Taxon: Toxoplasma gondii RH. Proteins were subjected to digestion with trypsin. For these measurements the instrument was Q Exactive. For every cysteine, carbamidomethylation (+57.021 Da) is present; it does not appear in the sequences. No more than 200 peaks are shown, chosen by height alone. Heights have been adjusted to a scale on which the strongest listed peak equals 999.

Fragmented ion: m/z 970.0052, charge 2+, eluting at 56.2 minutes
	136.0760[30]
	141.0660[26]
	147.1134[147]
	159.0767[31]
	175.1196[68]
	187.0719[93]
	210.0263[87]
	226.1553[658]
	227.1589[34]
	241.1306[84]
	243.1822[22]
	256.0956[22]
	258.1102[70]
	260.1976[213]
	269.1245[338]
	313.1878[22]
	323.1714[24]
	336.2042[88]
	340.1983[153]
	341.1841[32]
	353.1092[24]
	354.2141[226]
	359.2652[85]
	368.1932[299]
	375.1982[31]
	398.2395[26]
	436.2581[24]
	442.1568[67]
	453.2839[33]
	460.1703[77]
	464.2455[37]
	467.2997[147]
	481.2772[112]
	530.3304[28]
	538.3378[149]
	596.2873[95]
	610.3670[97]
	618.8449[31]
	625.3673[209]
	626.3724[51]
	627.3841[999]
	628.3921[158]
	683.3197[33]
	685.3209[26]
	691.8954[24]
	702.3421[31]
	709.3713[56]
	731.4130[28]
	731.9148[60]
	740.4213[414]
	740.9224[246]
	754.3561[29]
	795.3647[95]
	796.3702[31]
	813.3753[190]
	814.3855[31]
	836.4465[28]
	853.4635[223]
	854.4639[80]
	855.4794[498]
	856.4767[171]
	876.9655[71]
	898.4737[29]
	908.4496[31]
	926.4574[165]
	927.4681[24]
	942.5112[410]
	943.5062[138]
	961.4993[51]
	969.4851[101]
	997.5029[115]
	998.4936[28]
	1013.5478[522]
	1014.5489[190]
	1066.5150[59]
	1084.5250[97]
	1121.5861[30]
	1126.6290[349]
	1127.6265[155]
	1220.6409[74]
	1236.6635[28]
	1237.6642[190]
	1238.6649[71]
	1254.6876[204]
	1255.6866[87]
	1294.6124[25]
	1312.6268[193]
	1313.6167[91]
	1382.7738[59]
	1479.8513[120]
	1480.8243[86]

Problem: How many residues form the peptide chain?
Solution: Number of residues: 19.

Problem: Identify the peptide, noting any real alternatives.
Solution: ADASDPKQIASPMPGNVLK
Certainty: secure
Runners-up: none in contention

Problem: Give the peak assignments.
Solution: 627.38 -> y6+, 226.16 -> internal PK, 1013.55 -> y10+, 855.48 -> y8+, 740.42 -> y14++, 942.51 -> y9+, 1126.63 -> y11+, 269.12 -> internal PGN, 368.19 -> internal PGNV, 740.92 -> y14++ isotope, 354.21 -> internal PKQ, 260.20 -> y2+, 625.37 -> internal PKQIAS, 1254.69 -> y12+, 1312.63 -> b13+, 813.38 -> b8+, 1014.55 -> y10+ isotope, 1237.66 -> y12-NH3+, 856.48 -> y8+ isotope, 926.46 -> b9+, 628.39 -> y6+ isotope, 1127.63 -> y11+ isotope, 538.34 -> internal PKQIA, 467.30 -> internal PKQI, 147.11 -> y1+, 943.51 -> y9+ isotope, 1479.85 -> y14+, 997.50 -> b10+, 481.28 -> internal PGNVL, 610.37 -> y6-NH3+, 1084.53 -> b11+, 795.36 -> b8-H2O+, 596.29 -> internal PMPGNV, 187.07 -> b2+, 1255.69 -> y12+ isotope, 359.27 -> y3+, 460.17 -> b5+, 1238.66 -> y12-NH3+ isotope, 876.97 -> y17++, 258.11 -> b3+, 442.16 -> b5-H2O+, 731.91 -> y14-NH3++, 1066.52 -> b11-H2O+, 1382.77 -> y13+, 626.37 -> internal PKQIAS isotope, 961.50 -> precursor-NH3++, 227.16 -> internal PK isotope, 341.18 -> internal DPK, 159.08 -> a2+, 908.45 -> b9-H2O+, 618.84 -> y12-H2O++, 814.39 -> b8+ isotope, 796.37 -> b8-H2O+ isotope, 731.41 -> y14-H2O++, 530.33 -> y5+, 1236.66 -> y12-H2O+, 685.32 -> b7+, 1294.61 -> b13-H2O+, 927.47 -> b9+ isotope, 691.90 -> y13++, 313.19 -> internal QIA

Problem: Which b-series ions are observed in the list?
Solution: b2, b3, b5, b7, b8, b9, b10, b11 and b13.